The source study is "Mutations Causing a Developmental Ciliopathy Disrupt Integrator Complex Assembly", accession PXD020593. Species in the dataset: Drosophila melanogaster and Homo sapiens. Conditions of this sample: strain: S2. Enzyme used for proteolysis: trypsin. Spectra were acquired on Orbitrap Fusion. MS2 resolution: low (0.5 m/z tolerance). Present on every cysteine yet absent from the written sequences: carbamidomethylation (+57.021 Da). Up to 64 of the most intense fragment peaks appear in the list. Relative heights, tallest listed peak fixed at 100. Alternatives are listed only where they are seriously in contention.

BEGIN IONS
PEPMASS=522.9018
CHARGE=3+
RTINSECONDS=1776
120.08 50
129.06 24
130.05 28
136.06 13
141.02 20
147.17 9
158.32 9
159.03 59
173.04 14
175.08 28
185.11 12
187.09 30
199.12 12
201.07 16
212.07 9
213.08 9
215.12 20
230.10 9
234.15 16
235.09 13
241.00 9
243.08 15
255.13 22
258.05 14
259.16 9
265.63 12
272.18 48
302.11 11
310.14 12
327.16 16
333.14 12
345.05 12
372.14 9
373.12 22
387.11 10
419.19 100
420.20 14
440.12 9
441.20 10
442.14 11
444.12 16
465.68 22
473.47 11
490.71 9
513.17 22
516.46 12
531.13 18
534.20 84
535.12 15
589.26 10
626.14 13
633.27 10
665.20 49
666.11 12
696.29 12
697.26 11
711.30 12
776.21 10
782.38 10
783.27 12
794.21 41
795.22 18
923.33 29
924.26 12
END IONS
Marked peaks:
  120.08 imm(F)
  159.03 imm(W)
  175.08 y1
  187.09 b2
  255.13 y2-NH3
  272.18 y2
  333.14 y5++
  345.05 a3
  373.12 b3
  387.11 b7++
  419.19 y3
  420.20 y3 13C
  444.12 b4
  513.17 b5-H2O
  531.13 b5
  534.20 y4
  535.12 y4 13C
  665.20 y5
  666.11 y5 13C
  794.21 y6
  795.22 y6 13C
  923.33 y7
  924.26 y7 13C
Rank 1: ADWASIEEMDFPR
Match probability: 0.99
Chemical formula: C69H99N17O23S
Precursor error: +1.0 ppm
Bonds covered: 11 of 12
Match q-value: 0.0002
From protein: Eukaryotic translation initiation factor 3 subunit D-1 (eIF3d1, Q9VCK0)
Position in protein: 172-184
Species: Drosophila melanogaster